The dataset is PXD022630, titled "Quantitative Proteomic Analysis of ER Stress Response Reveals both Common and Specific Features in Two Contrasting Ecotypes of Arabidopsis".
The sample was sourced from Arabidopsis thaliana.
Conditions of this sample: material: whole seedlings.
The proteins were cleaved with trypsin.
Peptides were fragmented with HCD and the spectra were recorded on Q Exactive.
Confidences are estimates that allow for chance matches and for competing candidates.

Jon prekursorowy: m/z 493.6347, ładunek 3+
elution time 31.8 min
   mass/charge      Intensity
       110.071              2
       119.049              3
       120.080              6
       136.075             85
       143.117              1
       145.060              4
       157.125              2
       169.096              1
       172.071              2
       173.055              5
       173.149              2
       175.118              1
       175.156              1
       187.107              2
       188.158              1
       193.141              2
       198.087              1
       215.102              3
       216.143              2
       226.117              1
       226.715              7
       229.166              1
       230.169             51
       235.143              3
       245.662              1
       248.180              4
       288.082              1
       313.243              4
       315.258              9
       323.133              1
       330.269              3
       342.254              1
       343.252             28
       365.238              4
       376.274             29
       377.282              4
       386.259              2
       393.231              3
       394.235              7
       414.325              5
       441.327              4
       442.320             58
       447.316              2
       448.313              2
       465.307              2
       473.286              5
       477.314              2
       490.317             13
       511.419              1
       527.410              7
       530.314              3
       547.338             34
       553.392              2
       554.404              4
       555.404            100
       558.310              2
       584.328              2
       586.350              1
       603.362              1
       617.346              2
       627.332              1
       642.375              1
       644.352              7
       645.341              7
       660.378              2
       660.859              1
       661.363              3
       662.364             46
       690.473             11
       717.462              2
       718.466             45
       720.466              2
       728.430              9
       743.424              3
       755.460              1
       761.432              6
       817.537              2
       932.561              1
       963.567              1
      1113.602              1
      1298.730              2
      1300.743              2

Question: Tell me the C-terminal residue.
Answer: K = lysine.

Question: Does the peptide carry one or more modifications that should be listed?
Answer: Yes - a TMT 6/10/11-plex tag on the N-terminus, deamidation on N6 and a TMT 6/10/11-plex tag on K9.

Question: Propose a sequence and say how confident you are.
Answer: (+229.16)-LVLYVN(+0.98)GNK(+229.16) (99%)

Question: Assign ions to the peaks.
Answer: {"y1 +K(+229.16)": 376.274, "y2 +N": 490.317, "y2 2+": 245.662, "y3 +G": 547.338, "y4 +N(+0.98)": 662.364, "y5 +V": 761.432, "b1 +(+229.16)-L": 343.252, "b2 +V": 442.320, "b3 +L": 555.404, "b4 +Y": 718.466, "b5 +V": 817.537, "b6 +N(+0.98)": 932.561, "y2-NH3": 473.286, "y3-NH3": 530.314, "y4-H2O": 644.352, "y4-NH3": 645.341, "a1": 315.258, "a2": 414.325, "a3": 527.410, "a4": 690.473, "internal N(+0.98)G-CO": 145.060, "internal GN": 172.071, "internal N(+0.98)G": 173.055, "internal VN(+0.98)-CO": 187.107, "internal VN(+0.98)": 215.102, "immonium Y": 136.075, "intact tag": 230.169, "y1 iso1": 377.282}

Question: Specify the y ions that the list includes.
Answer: y1, y2, y3, y4 and y5.

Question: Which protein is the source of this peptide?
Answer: TRAF-like family protein (At5g26280, A0A1P8BA53), residues 112 to 120; number of other genes with the same peptide: 3.

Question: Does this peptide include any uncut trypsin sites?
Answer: Zero missed sites.

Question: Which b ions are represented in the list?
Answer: b1, b2, b3, b4, b5 and b6.